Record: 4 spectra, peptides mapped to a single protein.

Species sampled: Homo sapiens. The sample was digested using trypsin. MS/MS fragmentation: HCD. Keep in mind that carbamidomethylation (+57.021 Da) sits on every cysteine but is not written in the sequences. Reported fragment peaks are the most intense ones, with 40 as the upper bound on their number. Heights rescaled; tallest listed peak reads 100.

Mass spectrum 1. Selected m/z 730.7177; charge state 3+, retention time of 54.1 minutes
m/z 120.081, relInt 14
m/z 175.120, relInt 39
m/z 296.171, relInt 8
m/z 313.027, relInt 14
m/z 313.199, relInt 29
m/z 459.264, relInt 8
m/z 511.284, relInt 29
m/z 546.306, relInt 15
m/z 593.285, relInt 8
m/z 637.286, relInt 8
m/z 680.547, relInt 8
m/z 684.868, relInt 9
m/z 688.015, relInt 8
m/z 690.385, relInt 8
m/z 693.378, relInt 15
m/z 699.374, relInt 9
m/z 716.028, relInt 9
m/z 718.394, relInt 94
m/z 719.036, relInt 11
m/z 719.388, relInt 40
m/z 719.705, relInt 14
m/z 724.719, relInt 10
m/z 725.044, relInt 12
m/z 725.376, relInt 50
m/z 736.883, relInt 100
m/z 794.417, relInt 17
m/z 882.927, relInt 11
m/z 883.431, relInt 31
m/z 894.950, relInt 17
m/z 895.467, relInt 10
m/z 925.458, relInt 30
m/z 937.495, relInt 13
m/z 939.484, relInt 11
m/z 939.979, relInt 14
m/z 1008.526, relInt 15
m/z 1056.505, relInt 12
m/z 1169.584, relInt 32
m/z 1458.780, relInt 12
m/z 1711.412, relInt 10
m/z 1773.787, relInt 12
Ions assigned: 175.120 -> y1 +R | 459.264 -> y4 +GLN | 546.306 -> y5 +S | 693.378 -> y6 +F | 794.417 -> y7 +T | 925.458 -> y8 +M | 1056.505 -> y9 +M | 1169.584 -> y10 +L | 736.883 -> y12 2+ +FR | 882.927 -> y14 2+ +YE | 939.484 -> y15 2+ +L | 313.199 -> b3 +VGR | 718.394 -> b6 +LYE | 511.284 -> b8 2+ +FR | 894.950 -> b15 2+ | 1008.526 -> b17 2+ +LN | 296.171 -> b3-NH3 | 724.719 -> prec-H2O 3+ | 725.044 -> prec-NH3 3+ | 120.081 -> imm(F) | 939.979 -> y15 2+ M+1
Proposed peptide: VGRLYEFRLMMTFSGLNR, probability 0.99

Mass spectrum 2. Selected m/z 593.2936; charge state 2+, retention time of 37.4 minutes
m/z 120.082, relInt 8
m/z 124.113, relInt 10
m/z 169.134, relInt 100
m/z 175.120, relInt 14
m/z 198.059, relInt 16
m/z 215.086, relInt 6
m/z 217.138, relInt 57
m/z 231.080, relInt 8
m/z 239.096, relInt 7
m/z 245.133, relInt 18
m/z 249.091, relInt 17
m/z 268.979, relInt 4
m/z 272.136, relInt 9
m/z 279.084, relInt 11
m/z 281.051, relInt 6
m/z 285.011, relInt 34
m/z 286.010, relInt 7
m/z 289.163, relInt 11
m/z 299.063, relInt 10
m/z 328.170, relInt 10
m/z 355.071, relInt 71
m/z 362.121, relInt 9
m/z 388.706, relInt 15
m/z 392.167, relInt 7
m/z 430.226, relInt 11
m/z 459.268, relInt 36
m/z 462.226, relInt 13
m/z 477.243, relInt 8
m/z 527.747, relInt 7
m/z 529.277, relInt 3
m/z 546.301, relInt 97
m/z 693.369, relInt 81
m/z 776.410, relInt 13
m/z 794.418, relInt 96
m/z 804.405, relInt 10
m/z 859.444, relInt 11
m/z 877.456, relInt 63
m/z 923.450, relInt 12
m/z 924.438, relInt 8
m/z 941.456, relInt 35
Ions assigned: 175.120 -> y1 +R | 289.163 -> y2 +N | 459.268 -> y4 +GL | 546.301 -> y5 +S | 693.369 -> y6 +F | 794.418 -> y7 +T | 941.456 -> y8 +M[+15.9949] | 245.133 -> b2 +LM | 392.167 -> b3 +M[+15.9949] | 272.136 -> y2-NH3 | 529.277 -> y5-NH3 | 776.410 -> y7-H2O | 388.706 -> y7-H2O 2+ | 877.456 -> y8-CH4SO | 923.450 -> y8-H2O | 462.226 -> y8-H2O 2+ | 527.747 -> y9-H2O 2+ | 328.170 -> b3-CH4SO | 217.138 -> a2 | 231.080 -> M[+15.9949]T-H2O internal | 249.091 -> M[+15.9949]T internal | 279.084 -> MM[+15.9949] internal | 120.082 -> imm(F)
Proposed peptide: LMM[+15.9949]TFSGLNR, probability 0.99

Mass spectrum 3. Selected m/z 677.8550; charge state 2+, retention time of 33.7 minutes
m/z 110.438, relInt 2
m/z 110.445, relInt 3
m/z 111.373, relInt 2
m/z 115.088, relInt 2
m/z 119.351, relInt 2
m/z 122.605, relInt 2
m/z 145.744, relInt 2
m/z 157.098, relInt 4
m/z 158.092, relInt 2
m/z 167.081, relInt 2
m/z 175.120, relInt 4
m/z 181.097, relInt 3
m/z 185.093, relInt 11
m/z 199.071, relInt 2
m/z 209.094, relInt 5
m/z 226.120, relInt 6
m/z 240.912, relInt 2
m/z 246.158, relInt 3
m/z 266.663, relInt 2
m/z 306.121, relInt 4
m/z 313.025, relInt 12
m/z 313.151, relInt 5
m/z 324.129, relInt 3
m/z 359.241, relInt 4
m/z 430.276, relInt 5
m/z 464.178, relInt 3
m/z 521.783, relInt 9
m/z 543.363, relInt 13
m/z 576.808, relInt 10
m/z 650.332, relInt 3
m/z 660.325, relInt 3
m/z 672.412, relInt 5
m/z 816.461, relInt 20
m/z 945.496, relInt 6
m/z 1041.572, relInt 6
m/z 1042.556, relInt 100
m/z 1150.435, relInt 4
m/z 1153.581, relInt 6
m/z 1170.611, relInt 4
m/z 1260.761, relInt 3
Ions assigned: 175.120 -> y1 +R | 246.158 -> y2 +A | 359.241 -> y3 +L | 430.276 -> y4 +A | 543.363 -> y5 +L | 672.412 -> y6 +Q[+0.9840] | 816.461 -> y8 +GS | 945.496 -> y9 +E | 1042.556 -> y10 +P | 521.783 -> y10 2+ | 1170.611 -> y11 +Q | 185.093 -> b2 +SP | 313.151 -> b3 +Q | 158.092 -> y1-NH3 | 1153.581 -> y11-NH3 | 576.808 -> y11-H2O 2+ | 167.081 -> b2-H2O | 157.098 -> a2 | 226.120 -> PQ internal
Proposed peptide: SPQPEGSQ[+0.9840]LALAR, probability 0.99

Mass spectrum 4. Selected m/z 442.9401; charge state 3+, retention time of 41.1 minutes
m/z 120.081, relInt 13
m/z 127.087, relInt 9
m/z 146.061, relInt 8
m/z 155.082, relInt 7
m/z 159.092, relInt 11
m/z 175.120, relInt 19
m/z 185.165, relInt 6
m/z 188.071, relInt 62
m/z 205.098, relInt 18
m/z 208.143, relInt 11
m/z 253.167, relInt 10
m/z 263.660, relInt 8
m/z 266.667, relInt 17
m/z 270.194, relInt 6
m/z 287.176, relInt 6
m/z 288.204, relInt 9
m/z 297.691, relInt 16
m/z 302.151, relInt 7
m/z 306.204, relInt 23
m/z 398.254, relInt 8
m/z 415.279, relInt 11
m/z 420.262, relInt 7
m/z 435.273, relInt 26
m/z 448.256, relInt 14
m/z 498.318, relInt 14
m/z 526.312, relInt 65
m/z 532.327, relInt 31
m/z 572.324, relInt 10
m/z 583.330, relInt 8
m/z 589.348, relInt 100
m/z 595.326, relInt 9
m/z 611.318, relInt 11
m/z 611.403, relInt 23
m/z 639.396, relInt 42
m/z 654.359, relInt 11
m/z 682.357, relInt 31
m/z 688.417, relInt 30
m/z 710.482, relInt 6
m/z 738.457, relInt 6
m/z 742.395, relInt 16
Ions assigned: 175.120 -> y1 +R | 288.204 -> y2 +L | 435.273 -> y3 +F | 532.327 -> y4 +P | 266.667 -> y4 2+ | 589.348 -> y5 +G | 688.417 -> y6 +V | 270.194 -> b2 +LR | 398.254 -> b3 +Q | 526.312 -> b4 +Q | 263.660 -> b4 2+ | 639.396 -> b5 +L | 572.324 -> y5-NH3 | 253.167 -> b2-NH3 | 127.087 -> b2-NH3 2+ | 498.318 -> a4 | 611.403 -> a5 | 155.082 -> GP internal | 302.151 -> GPF internal | 120.081 -> imm(F)
Proposed peptide: LRQQLVGPFLR, probability 0.99

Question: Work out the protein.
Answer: Dead end protein homolog 1 (DND1, Q8IYX4).

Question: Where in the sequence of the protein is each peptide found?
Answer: VGRLYEFRLMMTFSGLNR (81-98), LMMTFSGLNR (89-98), LRQQLVGPFLR (224-234), SPQPEGSQLALAR (235-247).

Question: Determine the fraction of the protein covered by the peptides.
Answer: The covered part amounts to 42 of 353 residues (12%).